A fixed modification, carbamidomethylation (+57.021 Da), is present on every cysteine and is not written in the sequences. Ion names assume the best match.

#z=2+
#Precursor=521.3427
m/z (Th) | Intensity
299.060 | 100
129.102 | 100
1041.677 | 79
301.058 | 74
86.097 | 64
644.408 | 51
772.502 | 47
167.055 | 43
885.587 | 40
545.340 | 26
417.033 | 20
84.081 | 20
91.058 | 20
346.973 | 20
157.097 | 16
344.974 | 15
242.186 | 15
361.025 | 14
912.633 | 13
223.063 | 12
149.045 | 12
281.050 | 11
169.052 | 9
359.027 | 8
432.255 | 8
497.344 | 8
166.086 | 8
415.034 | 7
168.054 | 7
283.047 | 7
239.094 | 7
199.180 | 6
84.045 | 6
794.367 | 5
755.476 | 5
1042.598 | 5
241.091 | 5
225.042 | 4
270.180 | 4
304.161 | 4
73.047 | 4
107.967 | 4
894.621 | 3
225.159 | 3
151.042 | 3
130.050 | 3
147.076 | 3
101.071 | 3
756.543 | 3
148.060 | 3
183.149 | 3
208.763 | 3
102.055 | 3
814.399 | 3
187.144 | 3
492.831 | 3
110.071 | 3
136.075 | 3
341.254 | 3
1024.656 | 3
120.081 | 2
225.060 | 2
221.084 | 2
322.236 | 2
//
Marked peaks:
148.06 y1
304.16 y2
432.26 y3
545.34 y4
644.41 y5
772.50 y6
885.59 y7
492.83 y8²⁺
157.10 b2
270.18 b3
497.34 b5
894.62 b8
130.05 y1-H2O
755.48 y6-NH3
129.10 a2
242.19 a3
1041.68 precursor
341.25 int VLK
84.05 E-H2O immonium
84.08 K-NH3 immonium
86.10 L/I immonium
102.06 E immonium
Putative peptide: GVLKVIKRE
Estimated probability: 99%
Lower-ranked matches: none
Modified residues: none; Elemental formula: C47H88N14O12; Calculated mass: 1040.6706 Da; Bond coverage: 8 of 8; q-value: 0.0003; Taxon: Homo sapiens

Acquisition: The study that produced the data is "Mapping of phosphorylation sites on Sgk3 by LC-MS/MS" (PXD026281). The sample under study is from Homo sapiens. Sample details: strain: HEK 293T cells (expression host); material: purified recombinant Sgk3 protein; extract: GluC digest. Enzymatic digestion was performed using Glu-C. Instrument | Q Exactive. The peak lists were processed by MaxQuant, which moves fragments of known charge to their 1+ m/z.